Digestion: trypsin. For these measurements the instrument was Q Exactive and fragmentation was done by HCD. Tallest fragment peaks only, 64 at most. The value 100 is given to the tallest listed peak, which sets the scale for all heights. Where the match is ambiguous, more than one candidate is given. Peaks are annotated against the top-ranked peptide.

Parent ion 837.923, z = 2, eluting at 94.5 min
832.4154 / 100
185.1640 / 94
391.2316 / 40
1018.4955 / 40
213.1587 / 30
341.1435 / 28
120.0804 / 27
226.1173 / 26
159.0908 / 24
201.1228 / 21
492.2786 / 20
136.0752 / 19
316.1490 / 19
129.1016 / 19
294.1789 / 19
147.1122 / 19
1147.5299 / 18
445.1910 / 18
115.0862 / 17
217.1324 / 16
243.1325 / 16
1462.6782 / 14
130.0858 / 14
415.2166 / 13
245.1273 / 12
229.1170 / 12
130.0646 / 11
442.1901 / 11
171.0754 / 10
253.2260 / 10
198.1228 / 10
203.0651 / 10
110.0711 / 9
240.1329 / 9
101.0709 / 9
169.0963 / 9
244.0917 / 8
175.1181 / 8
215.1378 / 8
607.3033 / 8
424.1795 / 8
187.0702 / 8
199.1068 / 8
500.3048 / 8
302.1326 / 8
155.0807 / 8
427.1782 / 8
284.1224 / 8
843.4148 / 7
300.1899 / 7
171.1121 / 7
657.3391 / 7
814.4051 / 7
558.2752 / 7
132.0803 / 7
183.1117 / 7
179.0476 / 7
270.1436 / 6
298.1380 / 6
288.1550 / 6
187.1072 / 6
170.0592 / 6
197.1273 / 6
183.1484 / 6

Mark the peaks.
147.1122 -> y1 | 294.1789 -> y2 | 391.2316 -> y3 | 492.2786 -> y4 | 607.3033 -> y5 | 832.4154 -> y7 | 1018.4955 -> y8 | 1147.5299 -> y9 | 1462.6782 -> y12 | 213.1587 -> b2 | 300.1899 -> b3 | 415.2166 -> b4 | 657.3391 -> b6 | 843.4148 -> b7 | 129.1016 -> y1-H2O | 130.0858 -> y1-NH3 | 814.4051 -> y7-H2O | 185.1640 -> a2 | 169.0963 -> internal VS-H2O | 171.1121 -> internal TP-CO | 187.1072 -> internal VS | 198.1228 -> internal PQ-CO | 199.1068 -> internal TP | 201.1228 -> internal DL-CO | 203.0651 -> internal SD | 215.1378 -> internal LE-CO | 217.1324 -> internal PF-CO | 226.1173 -> internal PQ | 229.1170 -> internal DL | 243.1325 -> internal LE | 244.0917 -> internal QD | 245.1273 -> internal PF | 284.1224 -> internal VSD-H2O | 298.1380 -> internal SDL-H2O | 302.1326 -> internal VSD | 316.1490 -> internal SDL | 341.1435 -> internal PQD | 442.1901 -> internal PQDT | 445.1910 -> internal SDLE | 101.0709 -> immonium Q | 120.0804 -> immonium F | 159.0908 -> immonium W

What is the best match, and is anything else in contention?
LVSDLEWPQDTPFK, secure, 99%

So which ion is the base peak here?
At m/z 832.4154 the ion is y7, which denotes the last 7 residues (PQDTPFK), charge 1+.